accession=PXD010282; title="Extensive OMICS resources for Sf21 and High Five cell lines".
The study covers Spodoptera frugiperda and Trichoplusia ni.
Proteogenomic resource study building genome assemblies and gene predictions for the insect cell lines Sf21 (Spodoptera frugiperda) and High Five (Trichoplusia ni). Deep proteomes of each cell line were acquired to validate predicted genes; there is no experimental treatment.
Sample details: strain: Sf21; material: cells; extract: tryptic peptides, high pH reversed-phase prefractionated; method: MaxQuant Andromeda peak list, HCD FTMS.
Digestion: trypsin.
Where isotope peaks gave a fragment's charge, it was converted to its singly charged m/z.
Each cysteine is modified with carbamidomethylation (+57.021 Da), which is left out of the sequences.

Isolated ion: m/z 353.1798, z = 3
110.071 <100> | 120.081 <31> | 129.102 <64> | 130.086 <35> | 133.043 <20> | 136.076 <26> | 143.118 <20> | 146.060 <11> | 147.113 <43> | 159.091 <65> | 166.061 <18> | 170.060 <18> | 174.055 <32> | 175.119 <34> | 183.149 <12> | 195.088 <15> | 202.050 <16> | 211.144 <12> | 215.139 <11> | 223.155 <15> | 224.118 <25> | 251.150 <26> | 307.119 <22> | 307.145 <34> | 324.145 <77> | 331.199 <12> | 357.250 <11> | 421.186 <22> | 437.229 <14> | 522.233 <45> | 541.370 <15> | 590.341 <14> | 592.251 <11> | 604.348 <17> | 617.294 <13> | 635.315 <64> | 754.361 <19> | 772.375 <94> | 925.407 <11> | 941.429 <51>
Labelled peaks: y1 +K (147.113) | y2 +C (307.145) | y3 +N (421.186) | y4 +T (522.233) | y5 +L (635.315) | y6 +H (772.375) | y1-18 (129.102) | y1-17 (130.086) | y6-18 (754.361) | y7-17 (941.429) | LT internal (215.139) | HL-28 internal (223.155) | HL internal (251.150) | WH internal (324.145) | WHL internal (437.229) | imm. H (110.071) | imm. C(cam) (133.043) | imm. W (159.091)
Call: VWHLTNCK, probability 99%
Formula: C47H72N14O12S
Calculated monoisotopic mass: 1056.5175 Da
Cleavages seen: 6 of 7
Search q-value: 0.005
Species: Spodoptera frugiperda
Neutral mass: 1056.518 Da